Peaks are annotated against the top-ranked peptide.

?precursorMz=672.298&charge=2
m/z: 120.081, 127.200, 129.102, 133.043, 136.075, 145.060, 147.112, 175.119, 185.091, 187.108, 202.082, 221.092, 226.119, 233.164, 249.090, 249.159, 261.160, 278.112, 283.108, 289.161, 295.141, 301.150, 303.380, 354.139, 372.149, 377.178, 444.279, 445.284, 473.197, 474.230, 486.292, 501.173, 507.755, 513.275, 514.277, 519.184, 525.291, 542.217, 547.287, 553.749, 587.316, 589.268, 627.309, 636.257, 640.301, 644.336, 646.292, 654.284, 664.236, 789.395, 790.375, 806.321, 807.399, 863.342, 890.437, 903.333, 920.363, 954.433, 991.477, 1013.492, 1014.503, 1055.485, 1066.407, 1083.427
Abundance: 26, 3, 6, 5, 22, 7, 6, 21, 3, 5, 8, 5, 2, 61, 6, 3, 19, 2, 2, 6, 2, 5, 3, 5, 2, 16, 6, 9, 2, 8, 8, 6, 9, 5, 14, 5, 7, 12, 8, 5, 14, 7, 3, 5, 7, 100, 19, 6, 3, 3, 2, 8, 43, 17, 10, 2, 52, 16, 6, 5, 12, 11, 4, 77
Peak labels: y1 = 175.119; y3 = 377.178; y5 = 547.287; y6 = 644.336; y7 = 807.399; y8 = 954.433; y9 = 1055.485; b2 = 145.060; b3 = 202.082; y6-NH3 = 627.309; y7-H2O = 789.395; y7-NH3 = 790.375; y8-CH4SO = 890.437; y9-CH4SO = 991.477; b5-H2O = 372.149; b6-CH4SO = 473.197; b6-H2O = 519.184; p-CH4SO++ = 640.301; Y immonium = 136.075
Proposed sequence: SGGSTM[Oxidation]YPGISDR
Reliability: near certain
Mods: oxidation on M6; Backbone bonds with an ion: 9 of 12; Stretches of unproven order: S1-G2, G9-I10, S11-D12

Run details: enzyme=trypsin. The data were collected using HCD fragmentation.